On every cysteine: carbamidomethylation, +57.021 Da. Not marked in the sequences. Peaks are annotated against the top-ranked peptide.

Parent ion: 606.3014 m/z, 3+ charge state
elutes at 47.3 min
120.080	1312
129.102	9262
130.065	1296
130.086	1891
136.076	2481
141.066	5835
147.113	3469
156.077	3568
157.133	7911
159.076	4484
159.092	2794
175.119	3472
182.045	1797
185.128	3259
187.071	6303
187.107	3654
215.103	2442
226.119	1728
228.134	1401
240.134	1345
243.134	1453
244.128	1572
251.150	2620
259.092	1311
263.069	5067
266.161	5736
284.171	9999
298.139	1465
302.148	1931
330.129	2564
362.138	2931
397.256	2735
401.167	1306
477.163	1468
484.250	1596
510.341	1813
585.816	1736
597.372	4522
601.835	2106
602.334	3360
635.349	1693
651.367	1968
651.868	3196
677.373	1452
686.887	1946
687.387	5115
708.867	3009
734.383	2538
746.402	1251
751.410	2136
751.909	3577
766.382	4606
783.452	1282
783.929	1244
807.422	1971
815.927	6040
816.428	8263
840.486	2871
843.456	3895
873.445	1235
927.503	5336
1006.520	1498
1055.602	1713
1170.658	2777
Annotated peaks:
284.17  y2
129.10  y1-H2O
187.07  b2
266.16  y2-H2O
927.50  y8
766.38  y13++
597.37  y5
159.08  a2
147.11  y1
708.87  y12++
362.14  int(VDM[+15.9949])
159.09  immonium W
397.26  y3
330.13  int(DVD)
734.38  y13-CH4SO++
130.09  y1-NH3
510.34  y4
585.82  y10++
1055.60  y9
635.35  y11++
477.16  int(DVDM[+15.9949])
401.17  b4
783.45  y6
Leading candidate: ADVDM[+15.9949]VDKSGWSLLHK [near certain]
PTMs: oxidation on M5; Elemental formula: C79H125N21O26S; Theoretical neutral mass: 1815.8825 Da; Error: -0.1 ppm; Intensity explained: 42%; Cleavages seen: 13 of 15; From protein: Rabankyrin-5 (ANKFY1, Q9P2R3); Protein positions: 280-295; Protein's organism: Homo sapiens; Precursor neutral mass: 1815.882 Da; Residues the ladder does not order: A1-D2, S9-G10

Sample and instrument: Origin (species): Homo sapiens. Sample details: clinical group: histologically normal; time: fetal; material: gut; extract: basic reversed-phase peptide fractionation; method: basic reversed-phase fractionation, LTQ Orbitrap Elite; fraction: 22. Proteolysis was carried out with trypsin. Precursors were fragmented using HCD.